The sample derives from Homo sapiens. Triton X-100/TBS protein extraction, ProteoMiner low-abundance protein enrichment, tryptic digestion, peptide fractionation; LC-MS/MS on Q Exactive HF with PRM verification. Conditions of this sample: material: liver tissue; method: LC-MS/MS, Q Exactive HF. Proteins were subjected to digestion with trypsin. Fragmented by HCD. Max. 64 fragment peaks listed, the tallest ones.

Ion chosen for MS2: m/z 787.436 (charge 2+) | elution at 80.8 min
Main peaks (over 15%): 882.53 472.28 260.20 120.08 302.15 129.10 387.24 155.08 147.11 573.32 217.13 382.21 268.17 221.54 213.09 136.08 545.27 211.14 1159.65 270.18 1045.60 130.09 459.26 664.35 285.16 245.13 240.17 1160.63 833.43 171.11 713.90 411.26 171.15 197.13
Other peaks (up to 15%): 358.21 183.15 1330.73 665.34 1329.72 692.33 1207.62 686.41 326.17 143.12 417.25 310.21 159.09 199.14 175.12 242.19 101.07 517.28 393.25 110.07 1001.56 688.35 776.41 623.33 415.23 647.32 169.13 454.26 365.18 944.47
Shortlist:
#1 FPGINYPVLTPN[Deamidated]LK | near certain, 99%
PTMs: deamidation on N12; Monoisotopic mass: 1572.8552 Da; Species: Homo sapiens; Measured neutral mass: 1572.857 Da; Residues the ladder does not order: P11-N12
Ions assigned: 120.08 Imm-F, 129.10 y1-H2O, 130.09 y1-NH3, 136.08 Imm-Y, 143.12 int(GI-CO), 147.11 y1, 155.08 int(PG), 169.13 int(PV-CO), 171.11 int(GI), 197.13 int(PV), 213.09 int(PN[Deamidated]), 217.13 a2, 242.19 y2-H2O, 245.13 b2, 260.20 y2, 268.17 int(PGI), 285.16 int(GIN), 302.15 b3, 310.21 int(PVL), 326.17 int(PN[Deamidated]L), 382.21 int(PGIN), 387.24 a4, 393.25 y7++, 411.26 int(PVLT), 415.23 b4, 454.26 y4-H2O, 472.28 y4, 545.27 int(PGINY), 573.32 y5, 664.35 a6, 686.41 y6, 692.33 b6, 713.90 y13++, 882.53 y8, 1001.56 b9, 1045.60 y9, 1159.65 y10, 1329.72 y12, 1330.73 y12 M+1